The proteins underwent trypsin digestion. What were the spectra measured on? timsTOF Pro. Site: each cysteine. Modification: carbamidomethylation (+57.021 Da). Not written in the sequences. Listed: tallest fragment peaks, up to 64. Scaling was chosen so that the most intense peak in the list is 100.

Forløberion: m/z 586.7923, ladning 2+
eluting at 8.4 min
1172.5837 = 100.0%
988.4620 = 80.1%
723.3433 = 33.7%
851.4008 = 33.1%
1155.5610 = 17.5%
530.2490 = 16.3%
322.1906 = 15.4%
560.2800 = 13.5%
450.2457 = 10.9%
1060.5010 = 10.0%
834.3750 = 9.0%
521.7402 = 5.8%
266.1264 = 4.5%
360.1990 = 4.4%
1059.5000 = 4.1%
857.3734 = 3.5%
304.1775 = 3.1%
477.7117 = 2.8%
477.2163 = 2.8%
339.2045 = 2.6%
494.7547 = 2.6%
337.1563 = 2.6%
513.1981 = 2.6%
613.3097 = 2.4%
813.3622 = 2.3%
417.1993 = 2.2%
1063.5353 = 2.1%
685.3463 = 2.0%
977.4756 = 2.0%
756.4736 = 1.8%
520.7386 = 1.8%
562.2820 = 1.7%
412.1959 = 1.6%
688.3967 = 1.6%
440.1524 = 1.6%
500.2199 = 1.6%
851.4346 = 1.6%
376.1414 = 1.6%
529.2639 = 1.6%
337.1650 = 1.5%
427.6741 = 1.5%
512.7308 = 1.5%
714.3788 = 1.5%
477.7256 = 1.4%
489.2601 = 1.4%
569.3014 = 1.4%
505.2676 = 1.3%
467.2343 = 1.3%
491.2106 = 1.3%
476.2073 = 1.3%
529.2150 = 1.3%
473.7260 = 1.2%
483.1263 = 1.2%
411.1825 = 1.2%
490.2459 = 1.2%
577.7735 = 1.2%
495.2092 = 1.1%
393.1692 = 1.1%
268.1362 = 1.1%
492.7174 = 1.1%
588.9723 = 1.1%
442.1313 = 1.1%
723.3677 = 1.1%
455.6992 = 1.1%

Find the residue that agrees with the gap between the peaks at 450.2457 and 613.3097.
The separation is 163.0640, consistent with tyrosine (Y) at residue mass 163.0633.

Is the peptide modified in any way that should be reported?
No modifications to list.

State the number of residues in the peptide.
Length: 10 residues.

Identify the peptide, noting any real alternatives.
IAHQYAEQGR (confidence 99%)

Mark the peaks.
360.1990 = y3 | 560.2800 = y5 | 723.3433 = y6 | 851.4008 = y7 | 988.4620 = y8 | 1059.5000 = y9 | 530.2490 = y9^2 | 322.1906 = b3 | 450.2457 = b4 | 613.3097 = b5 | 834.3750 = y7-17 | 417.1993 = y7-18^2 | 521.7402 = y9-17^2 | 304.1775 = b3-18 | 1172.5837 = precursor | 266.1264 = internal-HQ | 337.1650 = internal-AHQ

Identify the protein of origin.
Ribosome-recycling factor (frr, Q57CY0), residues 117 to 126.

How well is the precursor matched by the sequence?
Theory gives m/z 586.7940; the error is then -2.9 ppm.